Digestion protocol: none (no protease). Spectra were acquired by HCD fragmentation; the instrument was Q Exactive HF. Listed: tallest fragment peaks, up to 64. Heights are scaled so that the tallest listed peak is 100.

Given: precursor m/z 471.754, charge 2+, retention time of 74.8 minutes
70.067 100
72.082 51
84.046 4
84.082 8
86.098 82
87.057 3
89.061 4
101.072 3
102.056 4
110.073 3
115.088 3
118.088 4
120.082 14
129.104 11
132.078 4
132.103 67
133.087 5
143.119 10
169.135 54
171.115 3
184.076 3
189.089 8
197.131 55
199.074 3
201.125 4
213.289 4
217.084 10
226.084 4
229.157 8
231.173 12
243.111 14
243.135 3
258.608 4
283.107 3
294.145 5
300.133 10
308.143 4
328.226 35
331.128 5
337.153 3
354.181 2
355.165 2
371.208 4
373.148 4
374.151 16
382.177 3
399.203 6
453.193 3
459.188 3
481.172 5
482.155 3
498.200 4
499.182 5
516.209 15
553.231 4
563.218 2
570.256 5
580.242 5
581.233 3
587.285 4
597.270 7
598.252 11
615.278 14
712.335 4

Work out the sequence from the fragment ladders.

Precursor (2+) at m/z 471.754: neutral mass 941.493 Da.

Beginning at water plus a proton (19.018), read the y ions from the C-terminus:
y1 132.103: +113.085 = L/I
y2 231.173: +99.070 = V
y3 328.226: +97.053 = P
Delta mass, final y ion to intact peptide (MH+): 614.27 = residues left unassigned

We read the b series from the N-terminus, starting from a proton (1.007):
b2 217.084: +216.077 = a gap that fits C + L/I, or D + T, or E + S (order open)
b3 331.128: +114.044 = N
b4 459.188: +128.060 = Q
b5 516.209: +57.021 = G
b6 615.278: +99.069 = V
b7 712.335: +97.057 = P
(MH+ - H2O) less the final b ion: 212.16 = a gap that fits L/I + V (order open)

From these steps alone: [216.077 Da]NQGVPVL. Each L may be isoleucine.

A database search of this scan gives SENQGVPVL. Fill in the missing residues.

SE weighs 216.075, for the gap of 216.077.
Whole peptide: calculated 941.482 Da, measured 941.493.

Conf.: 99%
Fragment ions: imm. P = 70.067, imm. V = 72.082, imm. E-H2O = 84.046, imm. L/I = 86.098, imm. N = 87.057, imm. Q = 101.072, imm. E = 102.056, y1+ = 132.103, int. VP-CO = 169.135, a2+ = 189.089, int. VP = 197.131, b2-H2O+ = 199.074, b2+ = 217.084, y2+ = 231.173, int. NQ = 243.111, int. NQG = 300.133, y3+ = 328.226, b3+ = 331.128, int. NQGV = 399.203, b4+ = 459.188, b5-H2O+ = 498.200, b5-NH3+ = 499.182, b5+ = 516.209, a6+ = 587.285, b6-H2O+ = 597.270, b6-NH3+ = 598.252, b6+ = 615.278, b7+ = 712.335